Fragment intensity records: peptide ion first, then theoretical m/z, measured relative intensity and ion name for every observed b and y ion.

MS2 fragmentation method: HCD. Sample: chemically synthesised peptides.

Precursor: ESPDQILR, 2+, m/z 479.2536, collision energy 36
175.119 35% = y1
217.082 5% = b2
288.203 29% = y2
371.216 43% = y6++
401.287 28% = y3
414.732 2% = y7++
529.346 71% = y4
644.373 100% = y5
741.425 58% = y6
828.457 2% = y7

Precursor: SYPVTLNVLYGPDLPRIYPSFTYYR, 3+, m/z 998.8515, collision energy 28
175.119 7% = y1
251.103 18% = b2
348.155 20% = b3
447.224 7% = b4
548.271 2% = b5
661.356 5% = b6
731.878 18% = y11++
788.420 59% = y12++
874.467 7% = b8
894.459 18% = y14++
922.970 89% = y15++
933.446 5% = y7
1004.502 73% = y16++
1061.044 100% = y17++
1110.578 32% = y18++
1167.599 66% = y19++
1274.665 50% = y21++
1324.200 7% = y22++
1372.726 14% = y23++

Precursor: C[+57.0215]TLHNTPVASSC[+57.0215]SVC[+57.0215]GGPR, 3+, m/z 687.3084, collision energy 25
175.119 3% = y1
272.172 9% = y2
323.160 4% = y6++
329.193 11% = y3
364.163 5% = b6++
366.677 3% = y7++
386.215 28% = y4
412.690 21% = b7++
446.692 33% = y8++
462.224 41% = b8++
490.208 22% = y9++
497.742 60% = b9++
512.229 4% = b4
533.724 21% = y10++
541.258 30% = b10++
546.245 79% = y5
569.242 19% = y11++
584.774 5% = b11++
645.314 47% = y6
667.303 17% = y13++
727.319 46% = b6
732.346 100% = y7
757.840 4% = b14++
892.376 93% = y8
923.440 56% = b8
979.408 55% = y9
994.477 50% = b9
1066.440 54% = y10
1081.510 15% = b10
1137.478 36% = y11
1168.542 12% = b11

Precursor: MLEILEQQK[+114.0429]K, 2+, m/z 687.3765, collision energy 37
147.113 10% = y1
245.132 100% = b2
374.174 95% = b3
389.251 57% = y2
444.251 2% = y6++
487.258 12% = b4
517.309 18% = y3
600.343 2% = b5
645.368 21% = y4
774.410 58% = y5
887.495 72% = y6
1000.579 32% = y7
1129.621 27% = y8
1242.705 4% = y9

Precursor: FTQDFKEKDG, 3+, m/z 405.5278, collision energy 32
191.066 48% = y2
249.123 17% = b2
288.653 10% = y5++
319.161 74% = y3
362.187 75% = y6++
419.701 15% = y7++
448.204 98% = y4
483.730 20% = y8++
492.209 8% = b4
534.254 40% = y9++
576.299 100% = y5
723.367 65% = y6
838.394 100% = y7
966.453 8% = y8

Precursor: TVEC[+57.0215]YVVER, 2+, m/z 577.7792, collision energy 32
175.119 14% = y1
201.123 28% = b2
304.162 7% = y2
330.166 5% = b3
403.230 18% = y3
413.200 1% = y6++
502.298 16% = y4
665.362 32% = y5
825.392 41% = y6
851.397 4% = b7
954.435 100% = y7
1053.503 2% = y8

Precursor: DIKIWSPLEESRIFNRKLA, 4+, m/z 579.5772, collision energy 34
203.139 1% = y2
229.118 6% = b2
328.692 1% = b5++
331.234 1% = y3
357.213 4% = b3
372.208 3% = b6++
411.907 1% = y10+++
420.734 3% = b7++
454.921 1% = y11+++
470.297 11% = b4
509.319 1% = y8++
524.967 56% = y13+++
552.835 15% = y9++
553.977 4% = y14+++
610.325 2% = b15+++
617.357 23% = y10++
656.377 6% = b5
681.878 100% = y11++
696.397 6% = y17+++
738.420 49% = y12++
743.409 22% = b6
786.946 65% = y13++
830.462 14% = y14++
923.502 8% = y15++
980.044 2% = y16++

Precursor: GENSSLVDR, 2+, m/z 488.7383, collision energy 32
175.119 35% = y1
187.071 49% = b2
290.146 29% = y2
301.114 6% = b3
388.146 4% = b4
389.214 50% = y3
502.298 55% = y4
589.330 81% = y5
676.362 71% = y6
790.405 100% = y7

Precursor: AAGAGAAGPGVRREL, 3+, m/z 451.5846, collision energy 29
132.102 1% = y1
143.081 13% = b2
200.103 12% = b3
271.140 2% = b4
328.162 1% = b5
442.259 5% = y8++
477.778 13% = y9++
513.296 9% = y10++
541.807 59% = y11++
577.325 15% = y12++
605.836 100% = y13++
641.355 12% = y14++

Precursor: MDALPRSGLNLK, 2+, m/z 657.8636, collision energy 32
147.113 36% = y1
247.075 48% = b2
260.197 21% = y2
318.112 100% = b3
374.240 8% = y3
431.196 7% = b4
442.769 21% = y8++
499.311 7% = y9++
528.269 5% = b10++
534.830 80% = y10++
584.811 2% = b11++
592.343 13% = y11++
631.377 3% = y6
684.350 3% = b6
787.478 3% = y7
828.403 3% = b8
884.531 80% = y8
941.487 18% = b9
997.615 8% = y9
1055.530 72% = b10
1068.652 15% = y10
1168.614 21% = b11
1183.679 15% = y11

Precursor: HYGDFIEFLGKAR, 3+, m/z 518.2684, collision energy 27
175.119 5% = y1
216.140 5% = y4++
246.156 5% = y2
272.682 14% = y5++
301.130 19% = b2
346.216 29% = y6++
367.169 6% = b6++
374.251 6% = y3
410.737 12% = y7++
431.272 100% = y4
431.690 13% = b7++
467.279 4% = y8++
473.178 11% = b4
505.224 5% = b8++
540.814 8% = y9++
544.357 47% = y5
598.327 2% = y10++
620.246 60% = b5
626.838 34% = y11++
691.425 42% = y6
708.370 34% = y12++
733.330 30% = b6
820.468 33% = y7
862.373 47% = b7
933.552 3% = y8
1009.441 20% = b8
1122.526 1% = b9